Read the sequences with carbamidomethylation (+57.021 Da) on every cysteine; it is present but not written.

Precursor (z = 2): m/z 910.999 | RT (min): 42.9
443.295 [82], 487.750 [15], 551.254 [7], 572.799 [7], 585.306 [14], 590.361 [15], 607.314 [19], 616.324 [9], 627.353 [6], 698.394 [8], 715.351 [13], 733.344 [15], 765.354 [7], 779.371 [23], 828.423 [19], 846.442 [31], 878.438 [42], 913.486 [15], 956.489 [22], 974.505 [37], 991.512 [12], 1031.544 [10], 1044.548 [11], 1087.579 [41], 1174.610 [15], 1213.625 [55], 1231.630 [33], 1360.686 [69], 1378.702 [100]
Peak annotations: y5 (590.36) | b6 (733.34) | b7 +L (846.44) | b8 +Q (974.51) | b8++ (487.75) | b9 +L (1087.58) | b10++ +G (572.80) | b11 +S (1231.63) | b11++ (616.32) | b12 +F (1378.70) | b6-H2O (715.35) | b7-H2O (828.42) | b8-H2O (956.49) | b11-H2O (1213.63) | b11-H2O++ (607.31) | b12-H2O (1360.69)
First choice: EFAKQELQLGSFPTIL
Probability correct: 0.90
Modifications: none
Chemical formula: C85H133N19O25
Monoisotopic mass: 1819.9720 Da
Intensity explained: 67%
Backbone bonds with an ion: 7 of 15
Observed mass: 1819.983 Da
Peptide ends: one end was not made by the enzyme
Residues whose order the peaks leave open: E1-E6, P13-L16

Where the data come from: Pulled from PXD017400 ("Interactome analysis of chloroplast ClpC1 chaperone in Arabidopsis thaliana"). Source species: Arabidopsis thaliana. Recorded for this sample: material: rosette leaf, StrepTactin affinity eluate. The protease used was trypsin. MS used: Q Exactive.